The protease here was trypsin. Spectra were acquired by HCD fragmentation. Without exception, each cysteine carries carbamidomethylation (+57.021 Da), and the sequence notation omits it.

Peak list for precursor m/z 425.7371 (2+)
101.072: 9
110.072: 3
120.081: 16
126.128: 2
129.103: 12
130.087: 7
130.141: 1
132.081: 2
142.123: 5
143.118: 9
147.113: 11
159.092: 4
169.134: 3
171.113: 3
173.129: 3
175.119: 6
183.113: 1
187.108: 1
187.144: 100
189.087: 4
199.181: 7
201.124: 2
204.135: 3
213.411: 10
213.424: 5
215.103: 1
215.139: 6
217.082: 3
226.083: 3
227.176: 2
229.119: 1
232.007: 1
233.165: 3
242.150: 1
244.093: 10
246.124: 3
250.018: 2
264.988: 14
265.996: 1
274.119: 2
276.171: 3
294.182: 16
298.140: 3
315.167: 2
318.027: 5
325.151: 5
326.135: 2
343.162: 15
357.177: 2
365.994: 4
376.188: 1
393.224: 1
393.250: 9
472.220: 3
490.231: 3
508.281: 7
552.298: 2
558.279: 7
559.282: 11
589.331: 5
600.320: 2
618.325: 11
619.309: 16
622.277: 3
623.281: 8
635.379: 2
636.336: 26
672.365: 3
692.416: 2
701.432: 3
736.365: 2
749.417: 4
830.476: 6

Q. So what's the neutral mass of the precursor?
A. Multiplying (m/z − 1.00728) by 2 gives a neutral mass of 849.460 Da.

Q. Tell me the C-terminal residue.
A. Lysine, written K.

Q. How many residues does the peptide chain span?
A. Its length is 7 residues.

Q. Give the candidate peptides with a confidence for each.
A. TIQDVFK [very strong]

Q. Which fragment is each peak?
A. y1+ at 147.11, y2+ at 294.18, y3+ at 393.25, y4+ at 508.28, y5+ at 636.34, y6+ at 749.42, b2+ at 215.14, y1-H2O+ at 129.10, y1-NH3+ at 130.09, y2-H2O+ at 276.17, y5-H2O+ at 618.33, y5-NH3+ at 619.31, a2+ at 187.14, int. DV-CO at 187.11, int. DV at 215.10, int. IQ at 242.15, int. QD at 244.09, int. QDV at 343.16, int. IQD at 357.18, int. QDVF at 490.23, immonium Q at 101.07, immonium F at 120.08